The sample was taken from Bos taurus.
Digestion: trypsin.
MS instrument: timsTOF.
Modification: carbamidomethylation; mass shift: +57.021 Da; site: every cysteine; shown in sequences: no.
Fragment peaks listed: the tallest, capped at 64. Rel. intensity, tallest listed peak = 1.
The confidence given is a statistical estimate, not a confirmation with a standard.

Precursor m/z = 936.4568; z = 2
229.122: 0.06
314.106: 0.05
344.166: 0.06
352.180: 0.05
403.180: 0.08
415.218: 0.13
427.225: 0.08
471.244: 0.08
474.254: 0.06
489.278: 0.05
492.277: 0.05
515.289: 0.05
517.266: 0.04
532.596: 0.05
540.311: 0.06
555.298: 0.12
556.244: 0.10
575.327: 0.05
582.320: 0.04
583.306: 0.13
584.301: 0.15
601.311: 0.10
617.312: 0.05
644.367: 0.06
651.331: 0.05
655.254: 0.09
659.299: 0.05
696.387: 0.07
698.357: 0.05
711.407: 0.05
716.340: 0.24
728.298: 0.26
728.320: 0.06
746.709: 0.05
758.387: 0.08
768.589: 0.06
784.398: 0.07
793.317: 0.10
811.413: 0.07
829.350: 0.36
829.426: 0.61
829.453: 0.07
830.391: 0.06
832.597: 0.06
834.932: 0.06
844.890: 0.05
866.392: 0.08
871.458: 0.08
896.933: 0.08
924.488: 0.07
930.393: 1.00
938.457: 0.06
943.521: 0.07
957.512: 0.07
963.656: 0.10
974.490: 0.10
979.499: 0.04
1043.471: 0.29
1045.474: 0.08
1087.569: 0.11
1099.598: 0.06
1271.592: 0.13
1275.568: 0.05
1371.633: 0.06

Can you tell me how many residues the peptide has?
17 amino acid residues.

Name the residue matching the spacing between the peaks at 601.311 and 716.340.
Gap: 115.029 | Match: aspartate (D) | Residue mass: 115.027

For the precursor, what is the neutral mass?
1870.899 Da, calculated as (m/z − 1.00728) × 2.

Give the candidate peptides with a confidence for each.
ALETSVDLITTGDFM[+15.9949]SR [99%]

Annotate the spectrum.
y8 (930.393) | b8 (829.426) | y7 (829.350) | y9 (1043.471) | y6 (728.298) | b7 (716.340) | b6-H2O (583.306) | y11 (1271.592) | b4 (415.218) | b6 (601.311) | y4 (556.244) | y8-CH4SO (866.392) | int TSVD (403.180) | b8-H2O (811.413) | b9-H2O (924.488)
Looks chimeric with: ANLQIDQLNTDLNLER/2 at m/z 935.48, with b4 (427.225) | b5 (540.311) | y5 (644.367) | y8 (974.490) | y9 (1087.569)